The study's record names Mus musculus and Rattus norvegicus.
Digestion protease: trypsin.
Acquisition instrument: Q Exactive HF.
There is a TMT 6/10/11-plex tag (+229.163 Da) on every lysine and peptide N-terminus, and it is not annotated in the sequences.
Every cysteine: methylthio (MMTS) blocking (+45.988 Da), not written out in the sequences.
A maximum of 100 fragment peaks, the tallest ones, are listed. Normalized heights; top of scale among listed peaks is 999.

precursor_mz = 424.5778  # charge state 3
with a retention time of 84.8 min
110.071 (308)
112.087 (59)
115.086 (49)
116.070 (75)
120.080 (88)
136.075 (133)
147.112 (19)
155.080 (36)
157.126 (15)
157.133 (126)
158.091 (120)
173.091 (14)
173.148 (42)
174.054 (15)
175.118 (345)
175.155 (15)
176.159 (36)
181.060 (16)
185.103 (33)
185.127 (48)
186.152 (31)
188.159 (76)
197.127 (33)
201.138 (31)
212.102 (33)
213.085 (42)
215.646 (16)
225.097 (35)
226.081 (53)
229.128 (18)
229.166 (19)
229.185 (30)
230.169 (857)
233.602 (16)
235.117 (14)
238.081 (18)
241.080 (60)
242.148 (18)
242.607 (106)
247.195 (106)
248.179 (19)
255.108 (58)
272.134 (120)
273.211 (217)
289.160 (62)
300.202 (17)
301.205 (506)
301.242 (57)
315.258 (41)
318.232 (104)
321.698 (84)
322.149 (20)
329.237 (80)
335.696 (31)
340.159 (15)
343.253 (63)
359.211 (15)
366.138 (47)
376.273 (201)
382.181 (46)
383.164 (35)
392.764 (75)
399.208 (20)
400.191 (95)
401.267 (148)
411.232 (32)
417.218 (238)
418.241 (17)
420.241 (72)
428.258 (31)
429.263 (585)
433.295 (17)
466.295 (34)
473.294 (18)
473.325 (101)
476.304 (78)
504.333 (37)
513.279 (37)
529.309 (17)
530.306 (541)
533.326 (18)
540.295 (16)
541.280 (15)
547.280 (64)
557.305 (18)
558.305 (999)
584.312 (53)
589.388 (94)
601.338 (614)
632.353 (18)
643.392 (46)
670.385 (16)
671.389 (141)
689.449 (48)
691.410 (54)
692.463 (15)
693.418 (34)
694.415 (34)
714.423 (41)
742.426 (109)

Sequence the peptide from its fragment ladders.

In neutral form, the 3+ precursor at m/z 424.5778 has a mass of 1270.712 Da.

The y ladder begins at 19.018 (water plus a proton) and is read from the C-terminus:
y1 175.118: +156.100 = R
y2 289.160: +114.042 = N
y3 417.218: +128.058 = Q
y4 530.306: +113.088 = L/I
y5 601.338: +71.032 = A
y6 714.423: +113.085 = L/I
Delta (MH+ - last y): 557.30 = a stretch of undetermined residues

Start at 1.007 (a proton) and follow the b series from the N-terminus:
b1 301.205: +300.198 = A with the terminal +229.16
b2 429.263: +128.058 = Q
b3 558.305: +129.042 = E
b4 671.389: +113.084 = L/I
b5 742.426: +71.037 = A

Assigned peptide AQEIALQNR, theoretical mass 1270.720 Da. The mass differences alone cannot distinguish L from I.

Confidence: 0.99
Peak assignments: 175.118 -> y(1), 289.160 -> y(2), 417.218 -> y(3), 530.306 -> y(4), 601.338 -> y(5), 714.423 -> y(6), 301.205 -> b(1), 429.263 -> b(2), 558.305 -> b(3), 671.389 -> b(4), 742.426 -> b(5), 158.091 -> y(1)-NH3, 272.134 -> y(2)-NH3, 399.208 -> y(3)-H2O, 400.191 -> y(3)-NH3, 513.279 -> y(4)-NH3, 584.312 -> y(5)-NH3, 540.295 -> b(3)-H2O, 541.280 -> b(3)-NH3, 273.211 -> a(1), 401.267 -> a(2), 643.392 -> a(4), 157.133 -> internal IA-CO, 185.127 -> internal IA, 242.148 -> internal LQ, 112.087 -> immonium R-NH3, 230.169 -> tag ion